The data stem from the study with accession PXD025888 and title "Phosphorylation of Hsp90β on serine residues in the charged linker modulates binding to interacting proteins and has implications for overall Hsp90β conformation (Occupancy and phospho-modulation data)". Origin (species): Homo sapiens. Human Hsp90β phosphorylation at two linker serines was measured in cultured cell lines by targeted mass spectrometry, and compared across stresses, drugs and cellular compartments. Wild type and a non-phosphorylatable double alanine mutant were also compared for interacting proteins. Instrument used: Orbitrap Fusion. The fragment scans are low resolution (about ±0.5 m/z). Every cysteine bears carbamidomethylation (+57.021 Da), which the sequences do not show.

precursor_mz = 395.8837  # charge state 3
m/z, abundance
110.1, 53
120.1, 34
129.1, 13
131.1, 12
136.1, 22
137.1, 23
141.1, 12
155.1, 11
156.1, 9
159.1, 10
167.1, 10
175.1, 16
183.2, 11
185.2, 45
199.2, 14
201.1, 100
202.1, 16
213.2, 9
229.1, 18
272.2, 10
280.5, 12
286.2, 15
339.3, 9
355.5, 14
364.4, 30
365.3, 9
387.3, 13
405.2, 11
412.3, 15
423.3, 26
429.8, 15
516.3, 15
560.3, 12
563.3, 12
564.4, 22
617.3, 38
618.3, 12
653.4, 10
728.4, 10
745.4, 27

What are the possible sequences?
DLVLQGHHTR(+10.01) [0.99]

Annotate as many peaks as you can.
a2 201.1
H immonium 110.1
y1 185.2
y5 617.3
y6-H2O++ 364.4
y6 745.4
y3 423.3
b2 229.1
y7++ 429.8
y2 286.2
y5 iso1 618.3
y4 560.3
y6-NH3 728.4

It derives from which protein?
L-fucose kinase (FCSK, Q8N0W3), residues 419 to 428.

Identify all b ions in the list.
b2.